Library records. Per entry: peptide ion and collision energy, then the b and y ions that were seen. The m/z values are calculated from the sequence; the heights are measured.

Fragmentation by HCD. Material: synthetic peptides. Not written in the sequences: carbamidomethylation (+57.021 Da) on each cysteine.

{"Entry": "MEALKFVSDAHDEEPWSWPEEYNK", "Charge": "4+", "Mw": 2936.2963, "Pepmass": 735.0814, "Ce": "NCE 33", "peaks": [[147.113,10,"y1"],[261.090,20,"b2"],[261.156,13,"y2"],[332.127,45,"b3"],[390.182,43,"y6²⁺"],[424.219,14,"y3"],[445.212,10,"b4"],[483.222,4,"y7²⁺"],[553.262,17,"y4"],[573.307,2,"b5"],[672.816,8,"b12²⁺"],[682.304,14,"y5"],[720.375,9,"b6"],[737.338,8,"b13²⁺"],[779.357,100,"y6"],[801.859,33,"b14²⁺"],[819.443,8,"b7"],[850.385,14,"b15²⁺"],[906.475,3,"b8"],[965.436,9,"y7"],[986.941,4,"b17²⁺"],[1021.502,6,"b9"],[1052.468,7,"y8"],[1092.539,3,"b10"],[1229.598,2,"b11"],[1344.625,3,"b12"],[1602.710,8,"b14"]]}

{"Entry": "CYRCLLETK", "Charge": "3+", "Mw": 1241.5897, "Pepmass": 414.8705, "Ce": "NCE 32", "peaks": [[147.113,60,"y1"],[240.605,3,"b3²⁺"],[245.647,3,"y4²⁺"],[248.160,100,"y2"],[320.620,22,"b4²⁺"],[324.101,3,"b2"],[377.162,2,"b5²⁺"],[377.203,25,"y3"],[433.704,2,"b6²⁺"],[460.255,17,"y7²⁺"],[480.202,25,"b3"],[490.287,44,"y4"],[541.787,28,"y8²⁺"],[603.371,5,"y5"],[640.233,36,"b4"],[753.317,30,"b5"],[763.402,2,"y6"],[866.401,7,"b6"],[995.444,5,"b7"]]}

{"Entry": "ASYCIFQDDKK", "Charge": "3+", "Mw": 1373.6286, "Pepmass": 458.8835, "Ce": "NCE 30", "peaks": [[138.108,4,"y2²⁺"],[147.113,17,"y1"],[159.076,24,"b2"],[195.621,4,"y3²⁺"],[275.208,38,"y2"],[390.235,15,"y3"],[390.698,6,"y6²⁺"],[447.240,9,"y7²⁺"],[482.170,6,"b4"],[505.262,25,"y4"],[527.255,45,"y8²⁺"],[608.787,27,"y9²⁺"],[633.320,31,"y5"],[652.303,22,"y10²⁺"],[780.389,100,"y6"],[893.473,60,"y7"],[1053.503,30,"y8"]]}

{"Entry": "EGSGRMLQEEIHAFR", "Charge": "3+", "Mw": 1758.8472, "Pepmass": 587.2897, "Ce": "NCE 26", "peaks": [[175.119,11,"y1"],[187.071,4,"b2"],[265.645,60,"y4²⁺"],[322.187,53,"y2"],[386.709,13,"y6²⁺"],[393.224,49,"y3"],[430.208,9,"b8²⁺"],[451.230,11,"y7²⁺"],[487.226,2,"b5"],[494.729,13,"b9²⁺"],[515.259,9,"y8²⁺"],[530.283,100,"y4"],[559.251,32,"b10²⁺"],[571.801,4,"y9²⁺"],[615.793,4,"b11²⁺"],[618.266,2,"b6"],[637.322,4,"y10²⁺"],[643.367,38,"y5"],[684.322,21,"b12²⁺"],[719.841,6,"b13²⁺"],[731.350,11,"b7"],[743.883,6,"y12²⁺"],[772.410,19,"y6"],[787.399,15,"y13²⁺"],[793.375,4,"b14²⁺"],[815.910,19,"y14²⁺"],[859.409,9,"b8"],[901.453,19,"y7"],[988.452,6,"b9"],[1029.511,4,"y8"],[1117.494,21,"b10"],[1230.578,13,"b11"]]}

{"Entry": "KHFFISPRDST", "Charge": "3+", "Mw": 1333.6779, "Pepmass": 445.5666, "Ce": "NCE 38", "peaks": [[120.066,13,"y1"],[207.098,1,"y2"],[266.161,25,"b2"],[280.653,1,"b4²⁺"],[288.143,7,"y5²⁺"],[413.230,31,"b3"],[478.226,11,"y4"],[560.298,20,"b4"],[575.278,100,"y5"],[662.310,74,"y6"],[673.382,2,"b5"],[775.394,11,"y7"],[922.463,4,"y8"]]}

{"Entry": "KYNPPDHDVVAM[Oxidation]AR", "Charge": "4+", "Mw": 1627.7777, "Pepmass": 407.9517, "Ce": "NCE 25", "peaks": [[136.074,2,"imm. Y"],[175.119,5,"y1"],[197.099,2,"y3²⁺"],[232.618,12,"y4²⁺"],[246.156,24,"y2"],[282.152,2,"y5²⁺"],[292.166,2,"b2"],[393.191,41,"y3"],[406.208,10,"b3"],[426.704,2,"b7²⁺"],[457.729,2,"y8²⁺"],[464.229,61,"y4"],[484.217,62,"b8²⁺"],[503.261,2,"b4"],[515.243,3,"y9²⁺"],[533.751,100,"b9²⁺"],[563.297,5,"y5"],[563.769,12,"y10²⁺"],[583.285,31,"b10²⁺"],[612.296,3,"y11²⁺"],[618.804,16,"b11²⁺"],[715.341,1,"b6"]]}

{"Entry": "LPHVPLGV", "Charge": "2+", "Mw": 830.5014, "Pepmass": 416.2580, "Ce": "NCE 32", "peaks": [[118.086,65,"y1"],[175.108,95,"y2"],[211.144,12,"b2"],[272.666,8,"b5²⁺"],[288.192,6,"y3"],[348.203,46,"b3"],[385.245,15,"y4"],[447.271,100,"b4"],[544.324,37,"b5"],[657.408,23,"b6"],[714.430,28,"b7"],[718.425,6,"y7"]]}

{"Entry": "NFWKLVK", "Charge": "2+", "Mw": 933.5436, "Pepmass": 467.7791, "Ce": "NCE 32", "peaks": [[147.113,55,"y1"],[246.181,21,"y2"],[262.119,21,"b2"],[337.223,5,"y5²⁺"],[359.265,33,"y3"],[410.758,39,"y6²⁺"],[448.198,18,"b3"],[487.360,33,"y4"],[576.293,2,"b4"],[673.440,100,"y5"],[689.377,16,"b5"],[788.445,6,"b6"],[820.508,20,"y6"]]}

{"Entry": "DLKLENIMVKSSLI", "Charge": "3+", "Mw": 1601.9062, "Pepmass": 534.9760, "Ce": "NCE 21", "peaks": [[132.102,100,"y1"],[229.118,11,"b2"],[245.186,7,"y2"],[323.710,5,"y6²⁺"],[357.195,14,"b6²⁺"],[389.231,31,"y7²⁺"],[413.737,25,"b7²⁺"],[445.773,13,"y8²⁺"],[479.257,10,"b8²⁺"],[547.345,30,"y5"],[599.340,9,"b5"],[646.413,99,"y6"],[679.871,31,"b12²⁺"],[687.905,14,"y12²⁺"],[713.383,91,"b6"],[736.413,86,"b13²⁺"],[777.454,100,"y7"],[826.467,85,"b7"],[957.507,8,"b8"],[1056.576,17,"b9"]]}

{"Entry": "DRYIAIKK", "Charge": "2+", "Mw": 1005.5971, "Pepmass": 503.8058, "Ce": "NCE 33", "peaks": [[147.113,66,"y1"],[272.135,7,"b2"],[275.208,36,"y2"],[388.292,4,"y3"],[435.199,6,"b3"],[446.292,19,"y7²⁺"],[459.329,4,"y4"],[548.283,16,"b4"],[572.413,1,"y5"],[619.320,100,"b5"],[732.404,100,"b6"],[735.476,4,"y6"],[860.499,87,"b7"]]}

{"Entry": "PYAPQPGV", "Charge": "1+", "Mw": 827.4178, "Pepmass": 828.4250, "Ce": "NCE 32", "peaks": [[175.108,5,"y2"],[261.123,18,"b2"],[272.160,100,"y3"],[332.160,38,"b3"],[400.219,3,"y4"],[429.213,9,"b4"],[497.272,25,"y5"],[557.272,23,"b5"],[568.309,9,"y6"],[654.325,1,"b6"],[711.346,1,"b7"]]}